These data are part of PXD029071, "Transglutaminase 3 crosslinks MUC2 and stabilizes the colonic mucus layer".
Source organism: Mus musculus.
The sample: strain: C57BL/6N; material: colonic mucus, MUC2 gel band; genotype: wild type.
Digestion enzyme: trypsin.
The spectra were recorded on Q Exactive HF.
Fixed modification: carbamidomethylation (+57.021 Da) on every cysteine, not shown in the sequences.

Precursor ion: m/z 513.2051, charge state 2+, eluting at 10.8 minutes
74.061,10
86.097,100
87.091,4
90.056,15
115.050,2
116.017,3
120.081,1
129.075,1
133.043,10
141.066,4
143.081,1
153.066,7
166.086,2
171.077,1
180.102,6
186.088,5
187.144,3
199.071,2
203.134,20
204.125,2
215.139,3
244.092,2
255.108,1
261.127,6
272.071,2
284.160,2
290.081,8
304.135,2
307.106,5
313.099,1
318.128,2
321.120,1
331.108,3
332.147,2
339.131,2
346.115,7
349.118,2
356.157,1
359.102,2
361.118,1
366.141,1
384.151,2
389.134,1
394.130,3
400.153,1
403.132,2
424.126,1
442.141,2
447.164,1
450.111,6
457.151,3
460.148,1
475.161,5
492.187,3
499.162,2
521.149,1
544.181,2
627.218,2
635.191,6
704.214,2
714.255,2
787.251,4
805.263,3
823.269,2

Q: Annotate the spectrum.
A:
74.06 T immonium
86.10 L/I immonium
90.06 y1
115.05 b2
133.04 C(cam) immonium
186.09 b3
187.14 TL-CO internal
215.14 TL internal
272.07 CE-H2O internal
290.08 CE internal
331.11 CST-H2O internal
346.12 b4
349.12 CST internal
361.12 ACE internal
447.16 a5
450.11 CEC internal
457.15 b5-H2O
475.16 b5
521.15 ACEC internal
635.19 b6
704.21 b7-H2O
805.26 b8-H2O
823.27 b8

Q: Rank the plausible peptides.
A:
#1 GGACECSTLA (prob. 99%)